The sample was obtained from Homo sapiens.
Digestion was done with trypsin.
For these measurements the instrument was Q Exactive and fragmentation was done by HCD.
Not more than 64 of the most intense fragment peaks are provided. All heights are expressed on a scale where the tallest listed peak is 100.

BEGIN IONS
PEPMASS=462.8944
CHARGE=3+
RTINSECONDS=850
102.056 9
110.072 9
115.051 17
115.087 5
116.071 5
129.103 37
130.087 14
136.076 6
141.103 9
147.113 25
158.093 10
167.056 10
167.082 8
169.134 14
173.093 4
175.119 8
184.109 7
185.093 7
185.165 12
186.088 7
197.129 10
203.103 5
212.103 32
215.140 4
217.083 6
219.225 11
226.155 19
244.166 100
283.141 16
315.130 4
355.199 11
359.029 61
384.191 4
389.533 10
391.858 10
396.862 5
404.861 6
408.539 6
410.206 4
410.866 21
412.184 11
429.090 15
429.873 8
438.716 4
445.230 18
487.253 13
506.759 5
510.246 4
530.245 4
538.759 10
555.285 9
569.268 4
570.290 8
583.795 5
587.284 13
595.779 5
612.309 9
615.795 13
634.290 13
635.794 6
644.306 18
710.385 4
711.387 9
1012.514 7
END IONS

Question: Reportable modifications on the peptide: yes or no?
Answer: Yes. To report: a diglycine remnant of ubiquitin on K6 and oxidation on M7.

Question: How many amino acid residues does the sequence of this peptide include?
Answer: Residue count: 11.

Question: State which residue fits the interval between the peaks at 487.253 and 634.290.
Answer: The residue mass of methionine (M) with oxidation is 147.035, which matches the gap of 147.037.

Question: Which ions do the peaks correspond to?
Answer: 147.11 y1, 244.17 y2, 487.25 y4, 634.29 y5, 438.72 y6++, 538.76 y8++, 595.78 y9++, 644.31 y10++, 429.87 y10+++, 197.13 b2, 129.10 y1-H2O, 130.09 y1-NH3, 226.16 y2-H2O, 355.20 y3-H2O, 570.29 y5-CH4SO, 1012.51 y8-CH4SO, 506.76 y8-CH4SO++, 530.25 y8-NH3++, 612.31 y10-CH4SO++, 635.79 y10-NH3++, 169.13 a2, 283.14 int PNA, 315.13 int NAE, 412.18 int PNAE, 102.06 E immonium

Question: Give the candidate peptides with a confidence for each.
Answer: VPNAEK[GG]M[Oxidation]NEPK (confidence 99%)